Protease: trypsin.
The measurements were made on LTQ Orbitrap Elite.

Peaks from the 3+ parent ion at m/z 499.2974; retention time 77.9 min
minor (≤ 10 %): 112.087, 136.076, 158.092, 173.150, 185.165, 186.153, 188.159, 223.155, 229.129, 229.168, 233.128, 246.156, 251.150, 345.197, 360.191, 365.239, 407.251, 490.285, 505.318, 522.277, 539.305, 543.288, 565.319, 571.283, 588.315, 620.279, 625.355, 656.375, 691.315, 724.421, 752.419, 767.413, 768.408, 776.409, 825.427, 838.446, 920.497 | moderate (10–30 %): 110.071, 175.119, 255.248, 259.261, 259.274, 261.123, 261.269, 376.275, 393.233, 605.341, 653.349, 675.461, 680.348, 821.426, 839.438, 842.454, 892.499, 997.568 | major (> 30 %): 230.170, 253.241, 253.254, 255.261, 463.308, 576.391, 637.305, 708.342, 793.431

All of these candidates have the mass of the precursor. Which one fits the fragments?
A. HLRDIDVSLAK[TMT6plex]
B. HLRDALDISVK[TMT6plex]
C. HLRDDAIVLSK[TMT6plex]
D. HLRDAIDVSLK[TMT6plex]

C (HLRDDAIVLSK[TMT6plex]). The counts of b and y ions that match are 4 for A, 6 for B, 11 for C and 8 for D.

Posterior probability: 99%
Ion assignments: 110.07 -> H immonium | 112.09 -> R-NH3 immonium | 223.16 -> a2 | 230.17 -> intact tag | 251.15 -> b2 | 376.28 -> y1 | 407.25 -> b3 | 463.31 -> y2 | 522.28 -> b4 | 576.39 -> y3 | 620.28 -> b5-NH3 | 637.31 -> b5 | 675.46 -> y4 | 680.35 -> a6 | 691.32 -> b6-NH3 | 708.34 -> b6 | 793.43 -> a7 | 821.43 -> b7 | 892.50 -> a8 | 920.50 -> b8